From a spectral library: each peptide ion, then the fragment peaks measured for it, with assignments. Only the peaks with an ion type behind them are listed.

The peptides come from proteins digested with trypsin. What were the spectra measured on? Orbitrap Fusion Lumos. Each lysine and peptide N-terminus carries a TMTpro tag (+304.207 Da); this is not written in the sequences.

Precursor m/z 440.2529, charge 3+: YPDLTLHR
1) 110.071,10% imm H
2) 136.075,6% imm Y
3) 175.118,23% y1
4) 213.086,11% internal-PD
5) 251.150,2% internal-LH
6) 252.144,5% y6 3+
7) 263.658,3% y4 2+
8) 295.151,11% y2-NH3
9) 305.214,14% whole tag
10) 312.177,23% y2
11) 352.197,3% internal-TLH
12) 408.234,4% y3-NH3
13) 425.261,32% y3
14) 468.277,100% b1
15) 508.297,4% y4-H2O
16) 509.283,3% y4-NH3
17) 526.308,47% y4
18) 621.382,3% y5-H2O
19) 639.393,17% y5
20) 680.357,57% b3
21) 736.411,2% y6-H2O
22) 754.418,12% y6
23) 793.438,4% b4
24) 833.463,2% y7-H2O
25) 851.469,5% y7
ID confidence: confident, 99%

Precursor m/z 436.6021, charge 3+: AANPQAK
1) 226.118,14% internal-PQ
2) 305.214,43% whole tag
3) 348.258,8% a1
4) 365.725,26% y4-NH3 2+
5) 374.239,6% y4 2+
6) 376.252,26% b1
7) 419.297,8% a2
8) 447.288,42% b2
9) 451.320,46% y1
10) 522.357,75% y2
11) 533.336,20% a3
12) 561.332,100% b3
13) 633.389,21% y3-NH3
14) 650.415,10% y3
ID confidence: confident, 99%

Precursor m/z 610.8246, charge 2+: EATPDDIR
1) 175.119,13% y1
2) 271.176,3% y2-NH3
3) 288.203,100% y2
4) 305.214,3% whole tag
5) 328.113,6% internal-PDD
6) 403.230,14% y3
7) 434.257,7% b1
8) 505.294,8% b2
9) 578.350,3% a3
10) 598.282,4% y5-NH3
11) 606.342,17% b3
12) 615.308,4% y5
13) 787.396,9% y7
14) 818.423,7% b5
15) 933.447,30% b6
ID confidence: confident, 99%